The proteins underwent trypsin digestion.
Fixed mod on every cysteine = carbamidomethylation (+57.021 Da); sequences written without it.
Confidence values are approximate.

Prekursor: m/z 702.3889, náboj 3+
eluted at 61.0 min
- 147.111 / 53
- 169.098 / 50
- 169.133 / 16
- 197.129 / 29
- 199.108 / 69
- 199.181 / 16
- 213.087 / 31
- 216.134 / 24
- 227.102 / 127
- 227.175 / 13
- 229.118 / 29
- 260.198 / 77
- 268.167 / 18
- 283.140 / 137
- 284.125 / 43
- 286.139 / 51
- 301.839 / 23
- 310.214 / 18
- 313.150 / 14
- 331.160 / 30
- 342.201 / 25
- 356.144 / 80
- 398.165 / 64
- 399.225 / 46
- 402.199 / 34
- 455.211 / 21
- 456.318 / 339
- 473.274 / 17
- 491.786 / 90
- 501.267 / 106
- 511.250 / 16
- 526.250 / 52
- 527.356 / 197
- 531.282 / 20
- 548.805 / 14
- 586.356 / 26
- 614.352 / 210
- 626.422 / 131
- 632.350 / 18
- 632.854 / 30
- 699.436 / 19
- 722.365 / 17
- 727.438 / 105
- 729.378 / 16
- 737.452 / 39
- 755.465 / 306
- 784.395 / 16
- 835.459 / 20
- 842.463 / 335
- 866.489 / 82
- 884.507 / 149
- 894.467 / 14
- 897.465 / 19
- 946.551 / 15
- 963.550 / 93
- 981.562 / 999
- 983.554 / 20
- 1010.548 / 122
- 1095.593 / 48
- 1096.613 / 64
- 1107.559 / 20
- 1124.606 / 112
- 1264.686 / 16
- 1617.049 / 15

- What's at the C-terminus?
  It is lysine (K).

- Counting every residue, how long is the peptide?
  A total of 20 residues.

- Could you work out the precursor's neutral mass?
  2104.145 Da, which is the difference m/z − 1.00728 multiplied by 3.

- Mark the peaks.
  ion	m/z
y1 +K	147.111
y2 +L	260.198
y4 +PV	456.318
y5 +A	527.356
y6 +V	626.422
y7 +E	755.465
y8 +E	884.507
y9 +P	981.562
y10 +N	1095.593
y12^2+ +PA	632.350
b2 +SK	216.134
b3 +D	331.160
b4 +A	402.199
b5 +V	501.267
b6 +I	614.352
b7 +I	727.438
b8 +D	842.463
b10 +PA	1010.548
b11 +N	1124.606
y7-H2O	737.452
y8-H2O	866.489
y9-H2O	963.550
b2-NH3	199.108
b3-H2O	313.150
b11-NH3	1107.559
a5	473.274
a6	586.356
a7	699.436
int(PA)	169.098
int(PV-CO)	169.133
int(PV)	197.129
int(II-CO)	199.181
int(DP)	213.087
int(PE)	227.102
int(II)	227.175
int(ID)	229.118
int(VAP)	268.167
int(PAN)	283.140
int(DPA)	284.125
int(DAV)	286.139
int(PVL)	310.214
int(IID)	342.201
int(PEE)	356.144
int(DPAN)	398.165
int(DAVI)	399.225
int(PEEV)	455.211
int(PEEVA)	526.250

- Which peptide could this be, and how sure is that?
  SKDAVIIDPANPEEVAPVLK
Chance of being right: 0.99